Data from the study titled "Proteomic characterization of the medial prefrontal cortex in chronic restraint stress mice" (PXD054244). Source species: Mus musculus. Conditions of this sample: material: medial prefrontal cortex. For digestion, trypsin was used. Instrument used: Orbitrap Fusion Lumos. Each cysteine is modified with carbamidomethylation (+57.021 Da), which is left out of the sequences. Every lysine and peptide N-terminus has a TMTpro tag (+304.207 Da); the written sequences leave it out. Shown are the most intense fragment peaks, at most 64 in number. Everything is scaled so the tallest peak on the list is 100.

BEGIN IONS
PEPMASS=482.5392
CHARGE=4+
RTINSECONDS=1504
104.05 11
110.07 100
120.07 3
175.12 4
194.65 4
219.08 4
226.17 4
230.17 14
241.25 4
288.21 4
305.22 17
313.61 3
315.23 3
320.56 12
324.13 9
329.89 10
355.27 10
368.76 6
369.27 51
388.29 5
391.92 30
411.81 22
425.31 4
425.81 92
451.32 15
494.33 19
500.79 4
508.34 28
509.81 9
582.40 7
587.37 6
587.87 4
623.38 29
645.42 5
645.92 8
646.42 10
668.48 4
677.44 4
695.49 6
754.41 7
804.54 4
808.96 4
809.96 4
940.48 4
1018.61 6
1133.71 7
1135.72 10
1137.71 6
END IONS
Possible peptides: {"KIHADMDGK": 0.99}
PTMs: only the fixed ones
From protein: PH and SEC7 domain-containing protein 3 (Psd3, Q2PFD7)
Location: 784-792
Protein's organism: Mus musculus
Precursor neutral mass: 1926.128 Da
Assignments:
m/z 451.32: y1
m/z 226.17: y1++
m/z 508.34: y2
m/z 623.38: y3
m/z 754.41: y4
m/z 940.48: y6
m/z 369.27: b1++
m/z 425.81: b2++
m/z 494.33: b3++
m/z 329.89: b3+++
m/z 587.37: b5++
m/z 391.92: b5+++
m/z 324.13: internal-HAD
m/z 104.05: imm M
m/z 110.07: imm H
m/z 305.22: intact tag